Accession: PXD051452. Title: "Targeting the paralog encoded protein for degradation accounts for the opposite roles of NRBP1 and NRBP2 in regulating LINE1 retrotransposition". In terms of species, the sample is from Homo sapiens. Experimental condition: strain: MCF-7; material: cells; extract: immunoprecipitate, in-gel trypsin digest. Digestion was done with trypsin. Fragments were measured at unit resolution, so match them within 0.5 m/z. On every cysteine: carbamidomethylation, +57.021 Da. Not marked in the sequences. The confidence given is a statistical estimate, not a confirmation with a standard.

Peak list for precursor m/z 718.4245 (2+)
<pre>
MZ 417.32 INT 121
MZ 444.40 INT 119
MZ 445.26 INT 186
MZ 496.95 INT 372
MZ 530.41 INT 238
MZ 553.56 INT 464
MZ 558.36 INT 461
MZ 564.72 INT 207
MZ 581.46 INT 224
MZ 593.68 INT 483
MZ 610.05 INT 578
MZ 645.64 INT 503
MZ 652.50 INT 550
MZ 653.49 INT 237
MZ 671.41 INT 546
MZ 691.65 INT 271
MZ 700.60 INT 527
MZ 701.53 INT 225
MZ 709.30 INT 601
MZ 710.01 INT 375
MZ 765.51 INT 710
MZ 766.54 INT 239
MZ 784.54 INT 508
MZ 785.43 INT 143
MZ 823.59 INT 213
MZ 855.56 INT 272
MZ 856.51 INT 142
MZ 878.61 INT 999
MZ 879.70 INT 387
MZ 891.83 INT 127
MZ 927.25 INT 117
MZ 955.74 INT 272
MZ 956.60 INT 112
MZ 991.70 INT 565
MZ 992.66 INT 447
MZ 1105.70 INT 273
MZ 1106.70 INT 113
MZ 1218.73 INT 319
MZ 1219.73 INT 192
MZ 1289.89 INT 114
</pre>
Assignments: y(4) 444.40, y(5) +H 581.46, y(6) +A 652.50, y(7) +L 765.51, y(8) +L 878.61, y(9) +L 991.70, y(11) 2+ +GH 593.68, b(4) 445.26, b(5) +L 558.36, b(6) +L 671.41, b(7) +L 784.54, b(8) +A 855.56, b(10) +HI 1105.70, b(10) 2+ 553.56, b(11) +I 1218.73, b(11) 2+ 610.05, b(12) +A 1289.89, b(12) 2+ 645.64, a(4) 417.32, a(5) 530.41, parent-H2O 2+ 709.30, y(6) isotope 653.49, b(7) isotope 785.43, b(8) isotope 856.51, y(8) isotope 879.70, b(10) isotope 1106.70, b(11) isotope 1219.73
Match: YSGHLLLAHIIAK (prob. 0.99)
Elemental formula: C68H110N18O16
Cleavages seen: 10 of 12
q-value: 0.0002
Organism: Homo sapiens
Stretches of unproven order: Y1-S2, G3-H4